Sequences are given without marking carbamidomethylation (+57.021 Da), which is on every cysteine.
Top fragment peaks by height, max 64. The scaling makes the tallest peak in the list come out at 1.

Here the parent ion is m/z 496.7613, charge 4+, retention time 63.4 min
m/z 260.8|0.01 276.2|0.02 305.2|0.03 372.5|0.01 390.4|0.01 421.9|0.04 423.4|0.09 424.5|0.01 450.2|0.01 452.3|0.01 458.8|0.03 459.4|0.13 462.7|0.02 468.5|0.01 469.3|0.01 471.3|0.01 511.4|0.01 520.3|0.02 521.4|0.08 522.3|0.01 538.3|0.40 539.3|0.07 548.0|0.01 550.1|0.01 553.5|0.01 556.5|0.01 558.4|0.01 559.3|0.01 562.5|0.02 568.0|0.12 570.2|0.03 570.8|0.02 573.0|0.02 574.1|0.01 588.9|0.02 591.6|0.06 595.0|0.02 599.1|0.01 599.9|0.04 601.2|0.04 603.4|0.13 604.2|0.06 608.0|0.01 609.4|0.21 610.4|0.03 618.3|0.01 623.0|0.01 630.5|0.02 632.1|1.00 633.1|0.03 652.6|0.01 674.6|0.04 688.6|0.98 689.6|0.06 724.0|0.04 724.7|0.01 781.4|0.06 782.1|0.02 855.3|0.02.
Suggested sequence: KM(ox)DKEYLPIAGLADFTR
P(correct): 99%
Mods: oxidation on M2
Monoisotopic mass: 1983.0135 Da
Explained intensity: 79%
Cleavages seen: 6 of 16
From protein: Aspartate aminotransferase, mitochondrial (GOT2, P00508)
Protein's organism: Gallus gallus
Peak identities:
  305.2 y5++
  423.4 y3
  424.5 y3 iso1
  459.4 b12+++
  520.3 y4-H2O
  521.4 b14+++ or y4-NH3
  538.3 y4
  539.3 y4 iso1
  568.0 b9++
  603.4 b10++
  609.4 y5
  610.4 y5 iso1
  632.1 b11++
  688.6 b12++
  724.0 b13++
  781.4 b14++

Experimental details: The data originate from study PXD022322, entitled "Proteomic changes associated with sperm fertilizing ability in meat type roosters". organism=Gallus gallus. Experimental condition: material: spermatozoa. Digestion enzyme: trypsin. Spectrometer: LTQ Orbitrap Velos. Fragment m/z values are accurate only to about 0.5.